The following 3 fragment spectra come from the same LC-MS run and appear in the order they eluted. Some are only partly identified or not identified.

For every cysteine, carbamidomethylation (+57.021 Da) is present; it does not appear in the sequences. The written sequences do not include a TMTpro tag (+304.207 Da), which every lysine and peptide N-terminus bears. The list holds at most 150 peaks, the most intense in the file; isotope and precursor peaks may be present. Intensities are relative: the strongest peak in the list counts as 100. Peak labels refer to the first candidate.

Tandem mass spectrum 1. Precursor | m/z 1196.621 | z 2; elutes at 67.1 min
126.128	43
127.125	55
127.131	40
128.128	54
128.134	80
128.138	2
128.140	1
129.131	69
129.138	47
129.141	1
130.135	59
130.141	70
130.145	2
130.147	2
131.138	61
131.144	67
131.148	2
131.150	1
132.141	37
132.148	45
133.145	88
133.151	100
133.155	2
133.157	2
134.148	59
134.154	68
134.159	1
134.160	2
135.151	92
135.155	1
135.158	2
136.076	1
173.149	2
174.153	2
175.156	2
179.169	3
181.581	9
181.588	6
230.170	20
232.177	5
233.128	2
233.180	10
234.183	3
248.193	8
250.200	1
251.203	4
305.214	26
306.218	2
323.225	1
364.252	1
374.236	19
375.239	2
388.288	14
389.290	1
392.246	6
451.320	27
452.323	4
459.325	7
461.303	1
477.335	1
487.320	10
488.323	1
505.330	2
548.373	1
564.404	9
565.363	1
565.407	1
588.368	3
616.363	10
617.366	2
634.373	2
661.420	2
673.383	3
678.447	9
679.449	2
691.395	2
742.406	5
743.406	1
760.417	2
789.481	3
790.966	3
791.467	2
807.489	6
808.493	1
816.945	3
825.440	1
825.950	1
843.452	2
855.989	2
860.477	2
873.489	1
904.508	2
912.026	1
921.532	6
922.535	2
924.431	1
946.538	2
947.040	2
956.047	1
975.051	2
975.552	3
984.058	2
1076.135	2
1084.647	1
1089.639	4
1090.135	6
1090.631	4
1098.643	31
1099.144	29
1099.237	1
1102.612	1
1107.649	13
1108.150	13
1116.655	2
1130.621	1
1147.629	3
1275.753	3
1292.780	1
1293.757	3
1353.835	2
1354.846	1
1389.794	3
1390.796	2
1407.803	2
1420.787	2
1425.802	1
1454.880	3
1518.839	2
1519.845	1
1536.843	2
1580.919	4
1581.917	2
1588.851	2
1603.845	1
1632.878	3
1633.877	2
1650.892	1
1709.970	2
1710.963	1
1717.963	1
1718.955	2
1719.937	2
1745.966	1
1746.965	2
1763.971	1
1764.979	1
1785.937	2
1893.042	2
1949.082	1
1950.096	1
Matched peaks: {"451.320": "y1", "564.404": "y2", "678.447": "y3", "807.489": "y4", "921.532": "y5", "1353.835": "y6", "1454.880": "y7", "661.420": "y3-NH3", "789.481": "y4-H2O", "904.508": "y5-NH3", "1580.919": "y9-H3PO4", "790.966": "y9-H3PO4++", "1709.970": "y10-H3PO4", "912.026": "y11-H3PO4++", "487.320": "b2-H3PO4", "616.363": "b3-H3PO4", "673.383": "b4-H3PO4", "1147.629": "parent-H3PO4++", "305.214": "intact tag", "126.128": "reporter", "127.125": "reporter", "127.131": "reporter", "128.128": "reporter", "128.134": "reporter", "128.138": "reporter", "128.140": "reporter", "129.131": "reporter", "129.138": "reporter", "129.141": "reporter", "130.135": "reporter", "130.141": "reporter", "130.145": "reporter", "130.147": "reporter", "131.138": "reporter", "131.144": "reporter", "131.148": "reporter", "131.150": "reporter", "132.141": "reporter", "132.148": "reporter", "133.145": "reporter", "133.151": "reporter", "133.155": "reporter", "133.157": "reporter", "134.148": "reporter", "134.154": "reporter", "134.159": "reporter", "134.160": "reporter", "135.151": "reporter", "135.155": "reporter", "135.158": "reporter", "306.218": "intact tag isotope", "452.323": "y1 isotope", "488.323": "b2-H3PO4 isotope", "565.407": "y2 isotope", "617.366": "b3-H3PO4 isotope", "679.449": "y3 isotope", "791.467": "y9-H3PO4++ isotope", "808.493": "y4 isotope", "922.535": "y5 isotope", "1354.846": "y6 isotope", "1581.917": "y9-H3PO4 isotope", "1710.963": "y10-H3PO4 isotope"}
Top hit: S[Phospho]IEGS[Phospho]TKNENLK
Estimated confidence: 0.95
Mods: phosphorylation on S1 and phosphorylation on S5 | Explained intensity: 80% | Protein: peptidylprolyl isomerase (PF3D7_0812500, Q8IAW1) | Protein's organism: Plasmodium falciparum

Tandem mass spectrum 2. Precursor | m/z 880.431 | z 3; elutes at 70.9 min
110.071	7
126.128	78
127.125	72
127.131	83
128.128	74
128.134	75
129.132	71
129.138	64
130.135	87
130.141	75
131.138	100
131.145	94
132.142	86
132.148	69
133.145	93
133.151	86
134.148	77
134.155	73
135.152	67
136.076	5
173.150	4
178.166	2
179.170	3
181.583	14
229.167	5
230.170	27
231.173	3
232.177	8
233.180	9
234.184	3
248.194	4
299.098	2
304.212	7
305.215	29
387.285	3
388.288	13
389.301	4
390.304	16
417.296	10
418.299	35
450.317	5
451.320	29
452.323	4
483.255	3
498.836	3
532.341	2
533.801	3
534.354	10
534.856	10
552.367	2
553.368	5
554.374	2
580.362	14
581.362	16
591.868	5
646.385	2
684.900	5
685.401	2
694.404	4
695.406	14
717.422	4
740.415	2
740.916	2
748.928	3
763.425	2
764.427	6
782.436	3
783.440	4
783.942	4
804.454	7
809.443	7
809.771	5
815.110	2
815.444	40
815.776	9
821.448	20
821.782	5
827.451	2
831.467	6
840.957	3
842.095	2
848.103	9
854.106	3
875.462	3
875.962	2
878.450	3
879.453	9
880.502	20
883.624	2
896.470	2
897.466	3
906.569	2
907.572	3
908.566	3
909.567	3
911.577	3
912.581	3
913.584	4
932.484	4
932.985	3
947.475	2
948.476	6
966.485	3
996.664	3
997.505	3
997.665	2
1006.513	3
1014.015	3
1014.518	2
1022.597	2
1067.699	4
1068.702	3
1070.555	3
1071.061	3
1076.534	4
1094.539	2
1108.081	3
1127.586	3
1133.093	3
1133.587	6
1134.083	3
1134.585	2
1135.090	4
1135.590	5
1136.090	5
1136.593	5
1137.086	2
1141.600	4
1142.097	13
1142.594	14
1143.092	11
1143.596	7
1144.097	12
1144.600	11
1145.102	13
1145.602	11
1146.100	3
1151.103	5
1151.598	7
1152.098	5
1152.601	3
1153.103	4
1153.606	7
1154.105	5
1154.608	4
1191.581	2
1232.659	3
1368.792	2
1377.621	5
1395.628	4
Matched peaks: {"451.320": "y1", "580.362": "y2", "717.422": "y3", "804.454": "y4", "1232.659": "y8", "418.299": "b1", "532.341": "b2", "646.385": "b3", "390.304": "a1", "110.071": "immonium H", "305.215": "intact tag", "126.128": "reporter", "127.125": "reporter", "127.131": "reporter", "128.128": "reporter", "128.134": "reporter", "129.132": "reporter", "129.138": "reporter", "130.135": "reporter", "130.141": "reporter", "131.138": "reporter", "131.145": "reporter", "132.142": "reporter", "132.148": "reporter", "133.145": "reporter", "133.151": "reporter", "134.148": "reporter", "134.155": "reporter", "135.152": "reporter", "452.323": "y1 isotope"}
Top hit: INNS[Phospho]NT[Phospho]TVVSNNISHEK
Estimated confidence: 0.45
Next best: INNS[Phospho]NTT[Phospho]VVSNNISHEK, probability 0.40; INNSNT[Phospho]T[Phospho]VVSNNISHEK, probability 0.05
Protein: Uncharacterized protein (PF3D7_0724100, Q8IBL1) | Protein's organism: Plasmodium falciparum

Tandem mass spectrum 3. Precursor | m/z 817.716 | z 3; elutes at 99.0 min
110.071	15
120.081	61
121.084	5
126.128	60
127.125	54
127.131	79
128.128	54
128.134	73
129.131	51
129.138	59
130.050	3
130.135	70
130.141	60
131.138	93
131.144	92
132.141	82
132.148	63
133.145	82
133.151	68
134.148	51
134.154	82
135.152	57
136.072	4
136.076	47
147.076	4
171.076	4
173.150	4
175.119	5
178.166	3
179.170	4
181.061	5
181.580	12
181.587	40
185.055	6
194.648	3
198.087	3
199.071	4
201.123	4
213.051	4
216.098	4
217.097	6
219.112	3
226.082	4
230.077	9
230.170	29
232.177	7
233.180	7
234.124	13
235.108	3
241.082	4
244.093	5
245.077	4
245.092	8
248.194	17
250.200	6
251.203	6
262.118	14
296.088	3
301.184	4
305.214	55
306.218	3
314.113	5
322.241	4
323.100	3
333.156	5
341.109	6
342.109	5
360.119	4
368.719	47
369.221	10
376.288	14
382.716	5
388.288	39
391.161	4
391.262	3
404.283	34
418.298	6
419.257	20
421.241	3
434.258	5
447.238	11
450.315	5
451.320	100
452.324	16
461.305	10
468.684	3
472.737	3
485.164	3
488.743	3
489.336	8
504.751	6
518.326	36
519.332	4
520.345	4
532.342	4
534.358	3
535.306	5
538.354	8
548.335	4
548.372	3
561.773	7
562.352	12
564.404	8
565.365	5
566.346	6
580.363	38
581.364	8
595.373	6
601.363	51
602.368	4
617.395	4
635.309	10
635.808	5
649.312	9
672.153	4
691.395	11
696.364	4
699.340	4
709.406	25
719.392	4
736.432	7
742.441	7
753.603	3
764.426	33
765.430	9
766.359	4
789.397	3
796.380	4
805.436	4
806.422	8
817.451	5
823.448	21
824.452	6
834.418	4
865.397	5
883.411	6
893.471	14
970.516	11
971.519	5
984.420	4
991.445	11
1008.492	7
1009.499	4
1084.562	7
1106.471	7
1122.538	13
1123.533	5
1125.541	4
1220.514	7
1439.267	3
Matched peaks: {"451.320": "y1", "580.363": "y2", "709.406": "y3", "823.448": "y4", "970.516": "y5", "1084.562": "y6", "404.283": "b1", "518.326": "b2", "699.340": "b3", "991.445": "b5", "1106.471": "b6", "1220.514": "b7", "562.352": "y2-H2O", "691.395": "y3-H2O", "805.436": "y4-H2O", "806.422": "y4-NH3", "601.363": "b3-H3PO4", "764.426": "b4-H3PO4", "893.471": "b5-H3PO4", "1008.492": "b6-H3PO4", "1122.538": "b7-H3PO4", "376.288": "a1", "216.098": "internal NE-CO", "226.082": "internal NE-H2O", "230.077": "internal DN", "234.124": "internal NF-CO", "244.093": "internal NE", "245.077": "internal ED", "262.118": "internal NF", "391.161": "internal FNE", "120.081": "immonium F", "136.076": "immonium Y", "305.214": "intact tag", "126.128": "reporter", "127.125": "reporter", "127.131": "reporter", "128.128": "reporter", "128.134": "reporter", "129.131": "reporter", "129.138": "reporter", "130.135": "reporter", "130.141": "reporter", "131.138": "reporter", "131.144": "reporter", "132.141": "reporter", "132.148": "reporter", "133.145": "reporter", "133.151": "reporter", "134.148": "reporter", "134.154": "reporter", "135.152": "reporter", "121.084": "immonium F isotope", "306.218": "intact tag isotope", "452.324": "y1 isotope", "519.332": "b2 isotope", "581.364": "y2 isotope", "602.368": "b3-H3PO4 isotope", "765.430": "b4-H3PO4 isotope", "824.452": "y4 isotope", "971.519": "y5 isotope", "1009.499": "b6-H3PO4 isotope", "1123.533": "b7-H3PO4 isotope"}
Top hit: VNT[Phospho]YEDNFNFNEEK
Estimated confidence: 0.99
Mods: phosphorylation on T3 | Explained intensity: 76% | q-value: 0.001 | Protein: Major facilitator superfamily domain-containing protein, putative (PF3D7_1428200, Q8ILI3) | Protein's organism: Plasmodium falciparum

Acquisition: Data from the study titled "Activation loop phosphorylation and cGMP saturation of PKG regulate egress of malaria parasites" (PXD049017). The specimen is from Plasmodium falciparum 3D7. Recorded for this sample: strain: 3D7; material: schizonts; treatment: compound 2 for 2 h then washout for 15 min; extract: phosphopeptides (SMOAC TiO2 and Fe-NTA), high pH reversed-phase fraction; tmt mix: PKG-GFP control, pkg T695A and pkg T695E lines (rapamycin treated), 3 biological x 2 technical replicates; fraction: 4. Digested with trypsin. Run on Orbitrap Eclipse, fragmented with HCD.